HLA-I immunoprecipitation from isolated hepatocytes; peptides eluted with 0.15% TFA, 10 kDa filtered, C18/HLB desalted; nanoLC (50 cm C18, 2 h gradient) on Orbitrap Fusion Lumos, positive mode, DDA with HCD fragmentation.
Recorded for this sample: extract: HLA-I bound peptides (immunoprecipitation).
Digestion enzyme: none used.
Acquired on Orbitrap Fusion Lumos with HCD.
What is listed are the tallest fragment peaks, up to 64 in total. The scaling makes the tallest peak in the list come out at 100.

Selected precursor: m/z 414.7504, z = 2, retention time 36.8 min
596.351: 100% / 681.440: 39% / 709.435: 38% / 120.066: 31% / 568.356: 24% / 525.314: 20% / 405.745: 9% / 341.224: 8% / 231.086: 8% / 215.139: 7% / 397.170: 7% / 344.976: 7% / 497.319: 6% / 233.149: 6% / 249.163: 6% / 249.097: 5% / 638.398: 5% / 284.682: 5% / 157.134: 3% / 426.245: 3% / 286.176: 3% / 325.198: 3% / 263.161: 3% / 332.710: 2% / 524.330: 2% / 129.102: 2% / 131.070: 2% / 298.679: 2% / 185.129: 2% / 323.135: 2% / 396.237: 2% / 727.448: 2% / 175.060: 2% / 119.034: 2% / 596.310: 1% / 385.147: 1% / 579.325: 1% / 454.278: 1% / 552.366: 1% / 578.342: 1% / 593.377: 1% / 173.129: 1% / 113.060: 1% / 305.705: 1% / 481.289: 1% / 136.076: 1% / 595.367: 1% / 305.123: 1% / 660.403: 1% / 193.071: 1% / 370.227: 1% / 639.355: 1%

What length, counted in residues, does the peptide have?
8 residues.

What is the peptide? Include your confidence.
APRTVALT
Estimated probability: 0.99
Could also be: none found

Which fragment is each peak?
[(120.066, "y1"), (157.134, "int AL-CO"), (185.129, "int AL"), (215.139, "y2-H2O"), (233.149, "y2"), (263.161, "b5++"), (286.176, "y3-H2O"), (298.679, "b6++"), (325.198, "b3"), (370.227, "y7-H2O++"), (405.745, "precursor-H2O++"), (426.245, "b4"), (454.278, "int PRTV"), (497.319, "a5"), (525.314, "b5"), (568.356, "a6"), (578.342, "b6-H2O"), (579.325, "b6-NH3"), (596.351, "b6"), (638.398, "int PRTVAL"), (660.403, "y6"), (681.440, "a7"), (709.435, "b7")]

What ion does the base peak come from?
Peak at m/z 596.351, assigned b6: the first 6 residues (APRTVA), charge 1+.

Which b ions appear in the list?
b3, b4, b5, b6 and b7.

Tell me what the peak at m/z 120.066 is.
The ion at m/z 120.066 is y1, corresponding to the last residue (T), charge 1+.

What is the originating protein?
HLA class II histocompatibility antigen, DP beta 1 chain (HLA-DPB1, P04440), residues 9 to 16.